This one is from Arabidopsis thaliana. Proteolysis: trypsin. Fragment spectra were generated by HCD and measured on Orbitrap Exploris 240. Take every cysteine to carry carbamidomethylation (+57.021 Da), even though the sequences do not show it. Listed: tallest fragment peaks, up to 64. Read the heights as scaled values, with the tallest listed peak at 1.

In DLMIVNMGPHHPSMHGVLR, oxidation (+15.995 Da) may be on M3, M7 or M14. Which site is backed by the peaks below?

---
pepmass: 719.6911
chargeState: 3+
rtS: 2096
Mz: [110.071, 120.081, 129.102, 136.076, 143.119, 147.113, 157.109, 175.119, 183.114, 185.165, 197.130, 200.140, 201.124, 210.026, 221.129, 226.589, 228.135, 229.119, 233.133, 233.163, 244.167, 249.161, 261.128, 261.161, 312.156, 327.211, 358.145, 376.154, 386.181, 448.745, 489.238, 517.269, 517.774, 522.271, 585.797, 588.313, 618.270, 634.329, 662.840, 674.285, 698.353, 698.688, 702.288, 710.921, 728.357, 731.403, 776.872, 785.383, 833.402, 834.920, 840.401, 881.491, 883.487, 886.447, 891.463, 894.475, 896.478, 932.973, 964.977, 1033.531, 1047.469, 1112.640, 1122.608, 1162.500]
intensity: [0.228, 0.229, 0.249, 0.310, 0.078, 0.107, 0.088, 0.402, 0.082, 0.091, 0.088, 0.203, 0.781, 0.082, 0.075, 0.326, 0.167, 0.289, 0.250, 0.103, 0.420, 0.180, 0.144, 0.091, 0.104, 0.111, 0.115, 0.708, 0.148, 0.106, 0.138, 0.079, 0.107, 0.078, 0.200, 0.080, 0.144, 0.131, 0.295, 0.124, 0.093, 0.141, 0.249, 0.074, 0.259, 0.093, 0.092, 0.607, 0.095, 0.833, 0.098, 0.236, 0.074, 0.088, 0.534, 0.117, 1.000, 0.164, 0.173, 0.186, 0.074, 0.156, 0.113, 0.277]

The site that agrees with b3 at 376.154, y14++ at 785.383 and y15++ at 834.920 is M3 and not M7. When tested against b3 at 376.154, y15++ at 834.920 and y8 at 896.478, the placement at M3 holds and the placement at M14 does not. The site is M3, that is, DLM[Oxidation]IVNMGPHHPSMHGVLR.

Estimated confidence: 99%
Peak assignments:
896.478: y8
834.920: y15++
201.124: a2
376.154: b3
785.383: y14++
891.463: y16++
175.119: y1
662.840: y12++
229.119: b2
728.357: y13++
233.133: int LM[Oxidation]-CO
110.071: immonium H
585.797: y10++
1033.531: y9
964.977: y17++
932.973: y17-CH4SO++
261.128: int LM[Oxidation]
698.688: prec-CH4SO+++ isotope
489.238: b4
634.329: y11++
358.145: b3-H2O
448.745: y8++
312.156: b3-CH4SO
833.402: b7
698.353: prec-CH4SO+++
776.872: y14-NH3++
157.109: y1-H2O
588.313: b5
517.269: y9++